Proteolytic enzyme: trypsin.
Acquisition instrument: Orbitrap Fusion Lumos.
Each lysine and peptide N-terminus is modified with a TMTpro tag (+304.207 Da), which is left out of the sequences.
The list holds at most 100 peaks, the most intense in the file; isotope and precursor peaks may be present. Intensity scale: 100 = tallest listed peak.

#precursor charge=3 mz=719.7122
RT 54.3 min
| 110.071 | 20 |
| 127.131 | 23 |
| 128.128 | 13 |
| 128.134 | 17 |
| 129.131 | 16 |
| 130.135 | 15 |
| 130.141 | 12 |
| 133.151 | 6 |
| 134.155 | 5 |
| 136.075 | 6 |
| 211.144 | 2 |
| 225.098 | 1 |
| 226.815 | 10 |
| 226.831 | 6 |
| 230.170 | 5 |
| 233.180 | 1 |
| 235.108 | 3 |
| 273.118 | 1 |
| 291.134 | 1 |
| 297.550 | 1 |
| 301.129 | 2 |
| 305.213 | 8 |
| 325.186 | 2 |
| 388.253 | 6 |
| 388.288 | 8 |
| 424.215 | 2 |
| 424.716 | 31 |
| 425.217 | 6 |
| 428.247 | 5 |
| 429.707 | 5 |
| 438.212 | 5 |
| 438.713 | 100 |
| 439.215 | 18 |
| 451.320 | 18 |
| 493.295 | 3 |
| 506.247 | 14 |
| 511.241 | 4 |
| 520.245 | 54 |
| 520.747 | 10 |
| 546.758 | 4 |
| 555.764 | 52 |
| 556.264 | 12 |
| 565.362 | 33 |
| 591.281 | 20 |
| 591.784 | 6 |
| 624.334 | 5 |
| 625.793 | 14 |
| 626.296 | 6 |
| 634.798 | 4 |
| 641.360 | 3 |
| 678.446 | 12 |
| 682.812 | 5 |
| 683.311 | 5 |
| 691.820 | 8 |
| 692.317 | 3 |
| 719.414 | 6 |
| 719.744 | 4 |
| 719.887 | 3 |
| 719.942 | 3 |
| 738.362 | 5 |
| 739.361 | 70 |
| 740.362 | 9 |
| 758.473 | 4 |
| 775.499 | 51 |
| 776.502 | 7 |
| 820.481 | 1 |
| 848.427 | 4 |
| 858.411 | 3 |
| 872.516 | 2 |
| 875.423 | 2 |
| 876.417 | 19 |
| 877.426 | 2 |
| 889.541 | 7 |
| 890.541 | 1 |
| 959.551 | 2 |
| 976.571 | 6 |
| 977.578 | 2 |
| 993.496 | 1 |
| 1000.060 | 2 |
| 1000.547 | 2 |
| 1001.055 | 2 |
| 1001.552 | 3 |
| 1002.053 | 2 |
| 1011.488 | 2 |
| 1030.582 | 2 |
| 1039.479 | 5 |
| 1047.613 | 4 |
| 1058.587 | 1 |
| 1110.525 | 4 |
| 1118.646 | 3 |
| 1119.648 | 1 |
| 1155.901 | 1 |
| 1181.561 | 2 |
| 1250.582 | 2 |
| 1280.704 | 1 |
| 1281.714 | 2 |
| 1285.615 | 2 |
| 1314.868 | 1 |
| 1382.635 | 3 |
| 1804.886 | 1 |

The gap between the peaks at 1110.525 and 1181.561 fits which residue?
The gap equals 71.036 and corresponds to alanine (A), which has a residue mass of 71.037.

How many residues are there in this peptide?
It contains 14 residues.

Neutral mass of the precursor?
The neutral mass is 2156.115 Da, from (m/z − 1.00728) × 3.

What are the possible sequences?
1. STMDHYAASNPLNK - 99%

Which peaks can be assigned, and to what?
110.07 is H immonium, 127.13 is reporter ion, 128.13 is reporter ion, 128.13 is reporter ion, 129.13 is reporter ion, 130.14 is reporter ion, 130.14 is reporter ion, 133.15 is reporter ion, 134.16 is reporter ion, 136.08 is Y immonium, 211.14 is internal-PL, 235.11 is internal-YA, 273.12 is internal-ASN, 301.13 is internal-HY, 305.21 is cleaved tag, 325.19 is internal-NPL, 388.25 is y4++, 429.71 is b5-H2O++, 438.71 is b5++, 439.22 is b5++ M+1, 451.32 is y1, 493.30 is b2, 511.24 is b6-H2O++, 520.25 is b6++, 520.75 is b6++ M+1, 546.76 is b7-H2O++, 555.76 is b7++, 556.26 is b7++ M+1, 565.36 is y2, 591.28 is b8++, 591.78 is b8++ M+1, 624.33 is b3, 625.79 is b9-H2O++, 626.30 is b9-H2O++ M+1, 634.80 is b9++, 641.36 is y9++, 678.45 is y3, 682.81 is b10-H2O++, 683.31 is b10-NH3++, 691.82 is b10++, 692.32 is b10++ M+1, 739.36 is b4, 740.36 is b4 M+1, 758.47 is y4-NH3, 775.50 is y4, 776.50 is y4 M+1, 848.43 is a5, 858.41 is b5-H2O, 872.52 is y5-NH3, 876.42 is b5, 877.43 is b5 M+1, 889.54 is y5, 890.54 is y5 M+1, 959.55 is y6-NH3, 976.57 is y6, 977.58 is y6 M+1, 1011.49 is a6, 1030.58 is y7-NH3, 1039.48 is b6, 1047.61 is y7, 1110.53 is b7, 1118.65 is y8, 1119.65 is y8 M+1, 1181.56 is b8, 1250.58 is b9-H2O, 1281.71 is y9, 1382.64 is b10

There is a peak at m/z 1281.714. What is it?
Peak at m/z 1281.714, assigned y9: the last 9 residues (YAASNPLNK), charge 1+.

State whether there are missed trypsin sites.
No missed cleavages.

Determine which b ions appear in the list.
b2, b3, b4, b5, b6, b7, b8, b9 and b10.